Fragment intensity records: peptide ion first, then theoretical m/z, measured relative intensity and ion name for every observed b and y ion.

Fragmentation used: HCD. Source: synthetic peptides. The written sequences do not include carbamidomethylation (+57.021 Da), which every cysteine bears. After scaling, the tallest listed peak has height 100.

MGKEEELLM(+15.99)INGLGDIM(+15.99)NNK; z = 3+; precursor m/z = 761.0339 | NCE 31
m/z 147.113 h 6 label y1+
m/z 189.069 h 2 label b2+
m/z 261.156 h 7 label y2+
m/z 317.164 h 7 label b3+
m/z 318.163 h 2 label y5++
m/z 375.199 h 17 label y3+
m/z 404.187 h 1 label y7++
m/z 409.192 h 9 label b7++
m/z 446.207 h 9 label b4+
m/z 460.729 h 6 label y8++
m/z 465.734 h 15 label b8++
m/z 489.240 h 4 label y9++
m/z 522.234 h 27 label y4+
m/z 539.251 h 25 label b9++
m/z 546.261 h 4 label y10++
m/z 575.249 h 12 label b5+
m/z 595.793 h 2 label b10++
m/z 602.803 h 5 label y11++
m/z 635.318 h 26 label y5+
m/z 652.815 h 2 label b11++
m/z 681.326 h 12 label b12++
m/z 704.292 h 22 label b6+
m/z 750.345 h 17 label y6+
m/z 807.367 h 100 label y7+
m/z 817.376 h 43 label b7+
m/z 920.451 h 15 label y8+
m/z 930.460 h 39 label b8+
m/z 977.472 h 39 label y9+
m/z 1077.495 h 28 label b9+
m/z 1091.515 h 26 label y10+
m/z 1190.580 h 5 label b10+
m/z 1204.599 h 11 label y11+
m/z 1351.634 h 2 label y12+
m/z 1361.644 h 2 label b12+

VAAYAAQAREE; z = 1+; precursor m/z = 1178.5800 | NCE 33
m/z 171.113 h 33 label b2+
m/z 242.150 h 97 label b3+
m/z 277.103 h 11 label y2+
m/z 405.213 h 62 label b4+
m/z 433.204 h 49 label y3+
m/z 476.250 h 89 label b5+
m/z 504.241 h 58 label y4+
m/z 547.287 h 67 label b6+
m/z 632.300 h 25 label y5+
m/z 675.346 h 53 label b7+
m/z 703.337 h 31 label y6+
m/z 746.383 h 35 label b8+
m/z 774.374 h 31 label y7+
m/z 902.484 h 100 label b9+
m/z 937.437 h 15 label y8+
m/z 1008.474 h 20 label y9+
m/z 1031.527 h 85 label b10+

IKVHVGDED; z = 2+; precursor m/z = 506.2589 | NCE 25
m/z 134.045 h 21 label y1+
m/z 242.186 h 25 label b2+
m/z 263.087 h 21 label y2+
m/z 341.255 h 7 label b3+
m/z 375.219 h 11 label b7++
m/z 378.114 h 6 label y3+
m/z 435.136 h 19 label y4+
m/z 439.740 h 100 label b8++
m/z 449.717 h 36 label y8++
m/z 478.314 h 28 label b4+
m/z 534.204 h 31 label y5+
m/z 577.382 h 39 label b5+
m/z 634.404 h 4 label b6+
m/z 671.263 h 25 label y6+
m/z 749.430 h 30 label b7+
m/z 770.332 h 96 label y7+
m/z 878.473 h 19 label b8+
m/z 898.427 h 30 label y8+

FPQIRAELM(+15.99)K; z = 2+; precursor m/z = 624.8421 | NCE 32
m/z 147.113 h 29 label y1+
m/z 245.128 h 10 label b2+
m/z 294.148 h 18 label y2+
m/z 373.187 h 5 label b3+
m/z 407.232 h 10 label y3+
m/z 421.730 h 5 label b7++
m/z 486.271 h 3 label b4+
m/z 502.781 h 8 label y8++
m/z 536.275 h 1 label y4+
m/z 551.308 h 100 label y9++
m/z 607.312 h 4 label y5+
m/z 642.372 h 5 label b5+
m/z 713.409 h 2 label b6+
m/z 763.413 h 8 label y6+
m/z 842.452 h 32 label b7+
m/z 876.497 h 10 label y7+
m/z 955.536 h 35 label b8+
m/z 1004.556 h 20 label y8+
m/z 1101.609 h 6 label y9+
m/z 1102.571 h 14 label b9+